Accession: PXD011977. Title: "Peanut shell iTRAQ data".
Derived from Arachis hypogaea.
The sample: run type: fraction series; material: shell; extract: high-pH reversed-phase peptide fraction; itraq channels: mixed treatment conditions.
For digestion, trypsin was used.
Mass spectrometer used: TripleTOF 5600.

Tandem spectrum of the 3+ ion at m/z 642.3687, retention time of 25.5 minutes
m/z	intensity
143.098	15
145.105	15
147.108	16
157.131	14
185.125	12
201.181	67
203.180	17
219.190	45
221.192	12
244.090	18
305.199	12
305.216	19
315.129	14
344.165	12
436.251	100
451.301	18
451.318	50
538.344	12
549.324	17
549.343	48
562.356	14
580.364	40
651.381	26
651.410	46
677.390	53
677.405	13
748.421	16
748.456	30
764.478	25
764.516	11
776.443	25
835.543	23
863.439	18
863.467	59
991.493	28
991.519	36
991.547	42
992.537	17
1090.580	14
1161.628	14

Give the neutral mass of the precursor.
Neutral mass = 3 × (m/z − 1.00728) = 1924.084 Da.

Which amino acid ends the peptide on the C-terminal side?
K, lysine.

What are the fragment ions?
m/z 436.25: b1
m/z 863.47: b5
m/z 677.39: b3
m/z 451.32: y1
m/z 549.34: b2
m/z 651.41: y3
m/z 580.36: y2
m/z 991.52: b6
m/z 764.48: y4
m/z 748.42: b4
m/z 1090.58: b7
m/z 315.13: internal QAD
m/z 562.36: y2-H2O
m/z 1161.63: b8

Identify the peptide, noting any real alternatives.
[+304.2054]-MLQADQVALAEK[+304.2054]
Match confidence: 99%

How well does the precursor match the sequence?
m/z calculated: 642.3710. Resulting error: -3.7 ppm.